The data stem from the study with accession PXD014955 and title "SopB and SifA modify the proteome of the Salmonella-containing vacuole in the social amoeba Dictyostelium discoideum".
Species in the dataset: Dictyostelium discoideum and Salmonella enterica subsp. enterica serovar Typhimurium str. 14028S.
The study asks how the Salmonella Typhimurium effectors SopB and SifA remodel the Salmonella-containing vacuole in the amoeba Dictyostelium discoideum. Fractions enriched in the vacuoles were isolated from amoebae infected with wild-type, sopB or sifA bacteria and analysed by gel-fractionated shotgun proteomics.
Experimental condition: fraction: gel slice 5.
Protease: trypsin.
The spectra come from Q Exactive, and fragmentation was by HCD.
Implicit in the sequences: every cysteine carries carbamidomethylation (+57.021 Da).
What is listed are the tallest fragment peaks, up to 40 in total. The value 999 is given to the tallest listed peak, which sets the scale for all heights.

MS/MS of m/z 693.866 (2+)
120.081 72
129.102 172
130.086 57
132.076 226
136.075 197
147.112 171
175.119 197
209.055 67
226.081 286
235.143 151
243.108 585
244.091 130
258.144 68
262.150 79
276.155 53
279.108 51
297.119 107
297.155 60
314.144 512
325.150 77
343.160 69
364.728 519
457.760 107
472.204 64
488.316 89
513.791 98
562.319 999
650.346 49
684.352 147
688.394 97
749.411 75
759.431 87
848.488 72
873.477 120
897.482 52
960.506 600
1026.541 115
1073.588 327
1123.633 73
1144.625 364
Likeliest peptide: NQAISNAAELISR
Confidence: 0.90
Modifications: none
Theoretical neutral mass: 1385.7263 Da
Matched intensity: 46%
Bonds covered: 9 of 12
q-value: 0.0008
Source protein: Acetyl-CoA hydrolase (ach1, Q54K91)
Species: Dictyostelium discoideum
Measured neutral mass: 1385.717 Da
Order not fixed by the main ion series: N1-Q2, A8-E9
Fragment matches:
y1 175.119
y2 262.150
y4 488.316
y6 688.394
y7 759.431
y8 873.477
y9 960.506
y10 1073.588
y11 1144.625
b2 243.108
b3 314.144
b2-NH3 226.081
b3-NH3 297.119